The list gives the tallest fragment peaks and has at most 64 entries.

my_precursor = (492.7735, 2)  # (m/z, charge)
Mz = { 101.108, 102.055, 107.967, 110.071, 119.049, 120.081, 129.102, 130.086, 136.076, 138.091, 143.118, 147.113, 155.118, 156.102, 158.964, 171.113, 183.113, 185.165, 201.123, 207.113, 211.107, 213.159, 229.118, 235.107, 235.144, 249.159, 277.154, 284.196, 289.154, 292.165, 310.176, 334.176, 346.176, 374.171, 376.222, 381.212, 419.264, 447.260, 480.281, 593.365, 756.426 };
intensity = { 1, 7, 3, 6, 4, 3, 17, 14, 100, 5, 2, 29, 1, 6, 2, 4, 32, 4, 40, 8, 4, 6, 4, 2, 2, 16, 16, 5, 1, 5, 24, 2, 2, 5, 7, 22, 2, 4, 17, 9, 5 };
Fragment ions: 147.113 (y1), 310.176 (y2), 381.212 (y3), 480.281 (y4), 593.365 (y5), 756.426 (y6), 229.118 (b2), 129.102 (y1-H2O), 130.086 (y1-NH3), 292.165 (y2-H2O), 211.107 (b2-H2O), 374.171 (b3-H2O), 102.055 (a1), 201.123 (a2), 143.118 (int VA-CO), 171.113 (int VA), 185.165 (int LV-CO), 207.113 (int AY-CO), 213.159 (int LV), 235.107 (int AY), 249.159 (int YL-CO), 277.154 (int YL), 284.196 (int LVA), 334.176 (int VAY), 376.222 (int VYL), 447.260 (int YLVA), 101.108 (immonium K), 136.076 (immonium Y)
Leading candidate: EVYLVAYK, firm
Molecular formula: C48H73N9O13 | Theoretical neutral mass: 983.5328 Da | Intensity explained: 85% | Bonds covered: 6 of 7 | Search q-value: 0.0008 | Protein match: RCG31930 (Mup4, A0A8I6A4R9) | Position in protein: 85-92

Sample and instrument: The sample originates from Rattus norvegicus. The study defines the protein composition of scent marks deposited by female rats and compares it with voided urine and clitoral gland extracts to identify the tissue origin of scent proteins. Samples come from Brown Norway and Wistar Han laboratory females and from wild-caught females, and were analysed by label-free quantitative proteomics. Experimental condition: method: nanoLC-MS/MS, data-dependent acquisition, label-free. Digestion was done with trypsin.